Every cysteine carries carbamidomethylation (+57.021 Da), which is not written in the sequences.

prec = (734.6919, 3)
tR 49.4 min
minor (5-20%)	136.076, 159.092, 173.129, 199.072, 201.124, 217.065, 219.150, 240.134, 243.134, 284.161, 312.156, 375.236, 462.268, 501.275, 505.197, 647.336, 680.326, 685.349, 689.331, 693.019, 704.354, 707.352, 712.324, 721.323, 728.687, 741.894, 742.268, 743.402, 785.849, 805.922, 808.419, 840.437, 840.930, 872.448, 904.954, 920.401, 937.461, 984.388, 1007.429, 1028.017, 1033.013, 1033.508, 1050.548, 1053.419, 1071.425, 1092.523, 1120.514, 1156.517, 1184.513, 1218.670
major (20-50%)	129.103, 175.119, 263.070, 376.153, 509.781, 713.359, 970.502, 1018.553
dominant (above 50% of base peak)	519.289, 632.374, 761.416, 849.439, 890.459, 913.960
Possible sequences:
#1 M[Oxidation]DLESQIESLKEELGSLSR + a sodium ion in place of a proton (+21.982 Da) (site open), 90%
Source protein: Phakinin (BFSP2, Q13515) | Position in protein: 221-239 | Neutral mass: 2201.054 Da
Peak labels:
m/z 173.129: internal SL-CO
m/z 175.119: y1
m/z 199.072: b2-CH4SO
m/z 201.124: internal SL
m/z 243.134: internal LE
m/z 263.070: b2
m/z 312.156: b3-CH4SO
m/z 375.236: y3
m/z 376.153: b3
m/z 462.268: y4
m/z 501.275: y5-H2O
m/z 505.197: b4
m/z 509.781: y9^2
m/z 519.289: y5
m/z 632.374: y6
m/z 647.336: y17^3
m/z 685.349: y12^2
m/z 712.324: b12-H2O^2
m/z 713.359: p-CH4SO^3
m/z 721.323: b12^2
m/z 728.687: p-H2O^3
m/z 741.894: y13^2
m/z 743.402: y7-H2O
m/z 761.416: y7
m/z 785.849: b13^2
m/z 805.922: y14^2
m/z 840.437: y15-H2O^2
m/z 840.930: y15-NH3^2
m/z 849.439: y15^2
m/z 872.448: y8-H2O
m/z 890.459: y8
m/z 904.954: y16-H2O^2
m/z 913.960: y16^2
m/z 920.401: b8-CH4SO
m/z 970.502: y17^2
m/z 984.388: b8
m/z 1007.429: b9-CH4SO
m/z 1018.553: y9
m/z 1028.017: y18^2
m/z 1053.419: b9-H2O
m/z 1071.425: b9
m/z 1120.514: b10-CH4SO
m/z 1156.517: a10
m/z 1184.513: b10
m/z 1218.670: y11

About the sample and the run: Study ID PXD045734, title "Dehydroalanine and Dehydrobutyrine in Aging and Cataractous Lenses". The origin of the sample is Homo sapiens. Sample conditions: material: lens fiber cells; extract: urea-soluble fraction. Proteolysis was carried out with trypsin. How were the spectra acquired? On Q Exactive, using HCD.